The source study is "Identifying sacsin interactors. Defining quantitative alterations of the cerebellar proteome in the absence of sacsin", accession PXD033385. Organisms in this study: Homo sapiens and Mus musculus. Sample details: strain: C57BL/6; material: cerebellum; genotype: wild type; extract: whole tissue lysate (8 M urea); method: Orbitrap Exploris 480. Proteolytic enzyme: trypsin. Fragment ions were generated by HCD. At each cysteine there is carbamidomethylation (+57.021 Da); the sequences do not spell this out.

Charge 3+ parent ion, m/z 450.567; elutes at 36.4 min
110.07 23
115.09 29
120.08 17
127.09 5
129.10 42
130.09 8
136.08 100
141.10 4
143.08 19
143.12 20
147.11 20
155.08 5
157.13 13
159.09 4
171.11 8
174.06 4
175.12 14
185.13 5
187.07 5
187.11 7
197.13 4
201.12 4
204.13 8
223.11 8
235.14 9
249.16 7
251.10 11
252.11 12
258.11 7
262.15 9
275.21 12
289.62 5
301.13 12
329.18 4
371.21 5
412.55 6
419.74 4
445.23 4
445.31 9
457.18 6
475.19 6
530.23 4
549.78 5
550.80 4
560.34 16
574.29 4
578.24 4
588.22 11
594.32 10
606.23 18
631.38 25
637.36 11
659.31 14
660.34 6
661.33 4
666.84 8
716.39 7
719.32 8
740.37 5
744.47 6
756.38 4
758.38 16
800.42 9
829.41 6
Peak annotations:
* 136.08 = immonium Y
* 129.10 = y1-H2O+
* 631.38 = y6+
* 110.07 = immonium H
* 147.11 = y1+
* 606.23 = b5+
* 560.34 = y5+
* 301.13 = b2+
* 275.21 = y2+
* 588.22 = b5-H2O+
* 445.31 = y4+
* 719.32 = b6+
* 130.09 = y1-NH3+
* 475.19 = b4+
* 744.47 = y7+
* 457.18 = b4-H2O+
* 578.24 = a5+
Rank 1: YHSSMIADAVKK (99%)
Modifications: none; Molecular formula: C59H96N16O18S; Monoisotopic mass: 1348.6809 Da; Backbone bonds with an ion: 8 of 11; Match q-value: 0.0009; Precursor neutral mass: 1348.679 Da